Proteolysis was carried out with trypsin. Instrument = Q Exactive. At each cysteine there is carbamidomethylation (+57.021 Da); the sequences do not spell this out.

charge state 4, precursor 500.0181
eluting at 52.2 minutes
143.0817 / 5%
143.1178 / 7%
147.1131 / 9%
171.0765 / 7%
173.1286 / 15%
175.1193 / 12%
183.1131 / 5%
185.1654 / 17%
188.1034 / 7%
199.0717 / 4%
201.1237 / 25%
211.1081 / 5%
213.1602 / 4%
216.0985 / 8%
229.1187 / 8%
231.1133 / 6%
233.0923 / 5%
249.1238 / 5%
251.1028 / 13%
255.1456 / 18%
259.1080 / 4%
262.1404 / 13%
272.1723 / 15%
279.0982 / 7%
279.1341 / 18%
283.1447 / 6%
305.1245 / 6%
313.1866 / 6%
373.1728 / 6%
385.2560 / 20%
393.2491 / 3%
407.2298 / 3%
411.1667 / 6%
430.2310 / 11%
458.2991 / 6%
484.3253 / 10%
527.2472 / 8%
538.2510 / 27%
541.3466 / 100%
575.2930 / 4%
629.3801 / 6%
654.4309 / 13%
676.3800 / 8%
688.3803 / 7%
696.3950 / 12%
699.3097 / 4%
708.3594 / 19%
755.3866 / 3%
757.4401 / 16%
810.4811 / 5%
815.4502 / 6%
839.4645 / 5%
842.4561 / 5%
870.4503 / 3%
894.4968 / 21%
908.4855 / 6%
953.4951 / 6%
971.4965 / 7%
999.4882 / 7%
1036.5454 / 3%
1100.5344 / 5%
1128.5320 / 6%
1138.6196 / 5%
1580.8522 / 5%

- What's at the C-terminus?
  Residue: arginine (R).

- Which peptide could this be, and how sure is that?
  NTEEIRPITCEIGVLPR
Confidence in the match: very strong
Runners-up: nothing close

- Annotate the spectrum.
  y1 at 175.1193; a2 at 188.1034; b2-NH3 at 199.0717; b2 at 216.0985; y2-NH3 at 255.1456; y2 at 272.1723; y3 at 385.2560; y4 at 484.3253; y5 at 541.3466; y6 at 654.4309; b9-H2O at 1036.5454

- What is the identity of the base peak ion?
  Ion: y5. m/z: 541.3466. Corresponds to the last 5 residues (GVLPR), charge 1+.

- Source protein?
  Polyribonucleotide nucleotidyltransferase (pnp, A0A0B7H0R7, Treponema phagedenis), residues 319 to 335.

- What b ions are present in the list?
  b2.